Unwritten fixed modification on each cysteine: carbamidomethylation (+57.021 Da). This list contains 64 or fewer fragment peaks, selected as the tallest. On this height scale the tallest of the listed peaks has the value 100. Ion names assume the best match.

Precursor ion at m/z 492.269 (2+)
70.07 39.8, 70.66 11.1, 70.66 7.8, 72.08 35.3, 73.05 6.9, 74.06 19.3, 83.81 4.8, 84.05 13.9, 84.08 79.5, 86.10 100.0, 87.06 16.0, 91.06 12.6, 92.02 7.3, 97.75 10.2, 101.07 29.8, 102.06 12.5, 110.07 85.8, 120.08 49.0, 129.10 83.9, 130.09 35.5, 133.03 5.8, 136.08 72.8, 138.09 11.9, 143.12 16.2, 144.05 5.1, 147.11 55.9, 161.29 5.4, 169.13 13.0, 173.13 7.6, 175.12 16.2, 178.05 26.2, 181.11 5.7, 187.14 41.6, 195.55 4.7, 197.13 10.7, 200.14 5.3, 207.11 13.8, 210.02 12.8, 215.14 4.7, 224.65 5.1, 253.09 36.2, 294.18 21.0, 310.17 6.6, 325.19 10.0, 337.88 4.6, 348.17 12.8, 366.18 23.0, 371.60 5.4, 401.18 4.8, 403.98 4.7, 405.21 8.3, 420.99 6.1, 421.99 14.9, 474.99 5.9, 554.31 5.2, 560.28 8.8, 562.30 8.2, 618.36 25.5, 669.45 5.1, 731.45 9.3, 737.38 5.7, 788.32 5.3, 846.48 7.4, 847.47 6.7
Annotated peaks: imm. P = 70.07; imm. V = 72.08; imm. Q-NH3 = 84.05; imm. K-NH3 = 84.08; imm. L/I = 86.10; imm. Q = 101.07; imm. H = 110.07; imm. F = 120.08; y1-H2O = 129.10; y1-NH3 = 130.09; y1 = 147.11; int PV-CO = 169.13; int PV = 197.13; b2 = 253.09; y2 = 294.18; int PVQ = 325.19; b3-H2O = 348.17; b3 = 366.18; b5 = 562.30; y5 = 618.36; y6 = 731.45; y7 = 846.48
Likeliest peptide: HDIPVQFK (secure)
Modifications: none
Calculated mass: 982.5236 Da
Share of listed intensity explained: 63%
Bond coverage: 6 of 7
Neutral mass: 982.523 Da
Order not shown by the fragments: P4-V5

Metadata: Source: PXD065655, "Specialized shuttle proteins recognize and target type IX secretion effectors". The sample comes from Flavobacterium johnsoniae. Conditions of this sample: strain: CJ1827 (streptomycin-resistant derivative of ATCC 17061); material: cell lysate; medium: Casitone Yeast Extract (CYE); extract: anti-GFP co-immunoprecipitation after DSSO cross-linking. Cleavage enzyme: trypsin. Instrument of acquisition: Q Exactive Plus. Charge deconvolution was applied to those fragments whose charge was readable.